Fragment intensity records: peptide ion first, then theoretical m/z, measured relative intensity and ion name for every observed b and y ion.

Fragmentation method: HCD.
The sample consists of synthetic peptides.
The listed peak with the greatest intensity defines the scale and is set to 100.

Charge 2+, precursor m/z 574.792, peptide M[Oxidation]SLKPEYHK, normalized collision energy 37
#1 147.113  27 "y1"
#2 235.075  55 "b2"
#3 284.172  47 "y2"
#4 348.159  33 "b3"
#5 447.235  14 "y3"
#6 673.330  100 "y5"
#7 801.425  32 "y6"
#8 865.412  14 "b7"
#9 914.509  12 "y7"

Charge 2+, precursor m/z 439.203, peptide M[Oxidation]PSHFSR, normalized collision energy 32
#1 175.119  59 "y1"
#2 245.095  15 "b2"
#3 262.151  42 "y2"
#4 273.643  28 "y4++"
#5 317.159  19 "y5++"
#6 365.685  55 "y6++"
#7 409.219  100 "y3"
#8 546.278  83 "y4"
#9 633.310  93 "y5"
#10 730.363  76 "y6"

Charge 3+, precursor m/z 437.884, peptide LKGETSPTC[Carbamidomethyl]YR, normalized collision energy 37
#1 175.119  35 "y1"
#2 242.186  8 "b2"
#3 249.610  3 "y3++"
#4 299.208  1 "b3"
#5 338.182  26 "y2"
#6 348.660  23 "y5++"
#7 428.250  2 "b4"
#8 498.213  74 "y3"
#9 529.298  3 "b5"
#10 569.266  1 "b10++"
#11 599.261  100 "y4"
#12 616.330  11 "b6"
#13 696.313  70 "y5"
#14 783.345  3 "y6"
#15 884.393  1 "y7"
#16 1070.457  2 "y9"

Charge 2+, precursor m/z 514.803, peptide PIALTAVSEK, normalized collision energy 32
#1 147.113  4 "y1"
#2 211.144  31 "b2"
#3 276.155  3 "y2"
#4 282.181  24 "b3"
#5 363.187  18 "y3"
#6 395.265  4 "b4"
#7 462.256  6 "y4"
#8 496.313  1 "b5"
#9 533.293  7 "y5"
#10 567.350  3 "b6"
#11 634.341  22 "y6"
#12 666.419  1 "b7"
#13 747.425  21 "y7"
#14 818.462  100 "y8"
#15 931.546  23 "y9"

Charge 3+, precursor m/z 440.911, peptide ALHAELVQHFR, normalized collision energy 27
#1 175.119  16 "y1"
#2 185.128  9 "b2"
#3 230.127  21 "y3++"
#4 294.156  7 "y4++"
#5 322.187  72 "y2"
#6 343.690  9 "y5++"
#7 393.224  9 "b4"
#8 400.232  19 "y6++"
#9 459.246  95 "y3"
#10 464.754  12 "y7++"
#11 500.272  65 "y8++"
#12 522.267  30 "b5"
#13 568.802  100 "y9++"
#14 587.305  81 "y4"
#15 635.351  51 "b6"
#16 686.373  19 "y5"
#17 734.420  16 "b7"
#18 799.457  12 "y6"
#19 862.478  2 "b8"
#20 928.500  14 "y7"
#21 999.537  9 "y8"

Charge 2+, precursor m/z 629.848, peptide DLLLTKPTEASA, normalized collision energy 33
#1 177.087  45 "y2"
#2 229.118  100 "b2"
#3 248.124  4 "y3"
#4 342.202  49 "b3"
#5 377.167  1 "y4"
#6 455.286  5 "b4"
#7 556.334  3 "b5"
#8 575.267  25 "y6"
#9 703.362  8 "y7"
#10 804.410  15 "y8"
#11 917.494  12 "y9"
#12 1011.572  3 "b9"
#13 1030.578  4 "y10"
#14 1082.609  2 "b10"

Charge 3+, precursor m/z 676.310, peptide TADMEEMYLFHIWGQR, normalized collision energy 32
#1 173.092  94 "b2"
#2 175.119  23 "y1"
#3 288.119  92 "b3"
#4 360.199  45 "y3"
#5 398.714  16 "y6++"
#6 472.248  17 "y7++"
#7 528.791  17 "y8++"
#8 546.278  92 "y4"
#9 610.322  35 "y9++"
#10 659.362  81 "y5"
#11 740.364  39 "y11++"
#12 796.421  100 "y6"
#13 804.885  46 "y12++"
#14 870.405  40 "y13++"
#15 927.919  76 "y14++"
#16 943.490  97 "y7"
#17 963.437  6 "y15++"
#18 1056.574  59 "y8"
#19 1219.637  47 "y9"
#20 1350.678  16 "y10"
#21 1479.720  12 "y11"

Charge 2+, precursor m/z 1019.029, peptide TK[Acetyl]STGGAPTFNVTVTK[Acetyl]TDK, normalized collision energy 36
#1 147.113  9 "y1"
#2 262.140  8 "y2"
#3 272.160  100 "b2"
#4 359.193  41 "b3"
#5 363.187  31 "y3"
#6 533.293  35 "y4"
#7 574.283  2 "b6"
#8 634.341  85 "y5"
#9 645.320  4 "b7"
#10 696.872  3 "y12++"
#11 733.409  29 "y6"
#12 742.373  4 "b8"
#13 834.457  55 "y7"
#14 843.421  3 "b9"
#15 933.525  16 "y8"
#16 1047.568  21 "y9"
#17 1194.636  11 "y10"
#18 1295.684  6 "y11"
#19 1392.737  46 "y12"
#20 1577.817  3 "y15"

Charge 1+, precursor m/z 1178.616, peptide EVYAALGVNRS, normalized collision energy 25
#1 463.219  10 "b4"
#2 532.284  17 "y5"
#3 534.256  38 "b5"
#4 645.368  11 "y6"
#5 647.340  28 "b6"
#6 704.361  31 "b7"
#7 803.430  28 "b8"
#8 1049.574  89 "y10"
#9 1073.574  100 "b10"